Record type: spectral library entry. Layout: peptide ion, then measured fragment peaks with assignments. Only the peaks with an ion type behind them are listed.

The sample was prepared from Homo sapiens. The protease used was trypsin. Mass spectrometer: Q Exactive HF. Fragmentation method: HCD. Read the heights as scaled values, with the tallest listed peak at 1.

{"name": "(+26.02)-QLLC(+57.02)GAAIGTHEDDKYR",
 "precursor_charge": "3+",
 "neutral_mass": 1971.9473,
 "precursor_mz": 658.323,
 "data": [[127.086, 0.76, "a1"], [129.066, 0.09, "int(GA)"], [133.043, 0.33, "immonium C(cam)"], [136.075, 0.19, "immonium Y"], [155.081, 0.16, "b1"], [159.076, 0.13, "int(GT)"], [175.118, 0.37, "y1"], [200.102, 0.25, "int(GAA)"], [218.059, 0.19, "int(C(+57.02)G)"], [240.170, 1.00, "a2"], [242.150, 0.09, "int(AIG)"], [251.139, 0.14, "b2-NH3"], [268.165, 0.47, "b2"], [289.096, 0.64, "int(C(+57.02)GA)"], [331.142, 0.10, "int(LC(+57.02)G)"], [360.133, 0.32, "int(C(+57.02)GAA)"], [466.276, 0.44, "y3"], [481.718, 0.25, "y7++"], [560.753, 0.24, "y9++"], [581.303, 0.27, "y4"], [617.295, 0.14, "y10++"], [652.812, 0.11, "y11++"], [696.330, 0.18, "y5"], [716.842, 0.15, "y13++"], [796.858, 0.10, "y14++"], [797.359, 0.11, "y14++ isotope"], [825.371, 0.35, "y6"], [962.430, 0.27, "y7"], [1063.475, 0.18, "y8"], [1102.488, 0.09, "y9-H2O"], [1103.481, 0.11, "y9-NH3"], [1120.499, 0.85, "y9"], [1233.583, 0.25, "y10"], [1304.617, 0.13, "y11"], [1432.682, 0.09, "y13"]]}
Reliability: 85%

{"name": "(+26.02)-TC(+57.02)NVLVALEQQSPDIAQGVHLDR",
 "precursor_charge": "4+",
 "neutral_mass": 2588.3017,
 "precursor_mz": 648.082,
 "data": [[175.118, 0.53, "y1"], [257.124, 0.12, "int(AQG)"], [288.101, 0.15, "b2"], [300.119, 0.33, "int(SPD)"], [326.170, 0.21, "int(PDI)"], [402.143, 0.63, "b3"], [403.229, 0.17, "y3"], [473.216, 0.21, "a4"], [501.211, 1.00, "b4"], [540.289, 0.32, "y4"], [610.822, 0.16, "y11++"], [614.294, 0.63, "b5"], [696.377, 0.39, "y6"], [713.362, 0.27, "b6"], [784.401, 0.14, "b7"], [807.413, 0.12, "y7-NH3"], [824.439, 0.28, "y7"], [895.472, 0.51, "y8"], [1008.557, 0.22, "y9"], [1123.588, 0.14, "y10"], [1220.632, 0.26, "y11"]]}
Reliability: 90%